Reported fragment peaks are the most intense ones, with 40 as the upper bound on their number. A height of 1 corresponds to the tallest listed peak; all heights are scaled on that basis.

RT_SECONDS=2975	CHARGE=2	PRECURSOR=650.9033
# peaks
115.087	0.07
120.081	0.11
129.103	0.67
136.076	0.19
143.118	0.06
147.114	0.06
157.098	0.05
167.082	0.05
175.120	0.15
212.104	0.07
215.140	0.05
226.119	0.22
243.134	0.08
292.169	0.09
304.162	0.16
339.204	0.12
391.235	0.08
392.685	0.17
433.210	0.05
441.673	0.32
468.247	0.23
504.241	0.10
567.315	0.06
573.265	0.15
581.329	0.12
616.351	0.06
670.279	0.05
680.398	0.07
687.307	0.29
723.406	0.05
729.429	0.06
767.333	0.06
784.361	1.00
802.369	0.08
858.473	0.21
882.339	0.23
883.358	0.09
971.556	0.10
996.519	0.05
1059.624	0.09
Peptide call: LKPSVAGFLLQK
Posterior probability: 55%
Alternatives: something unlisted (prob. 45%)
Neutral mass: 1299.792 Da
Ions assigned:
147.114: y1 +K
1059.624: y10
129.103: y1-H2O
120.081: immonium F

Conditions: Proteolysis was carried out with trypsin. Peptides were fragmented with HCD.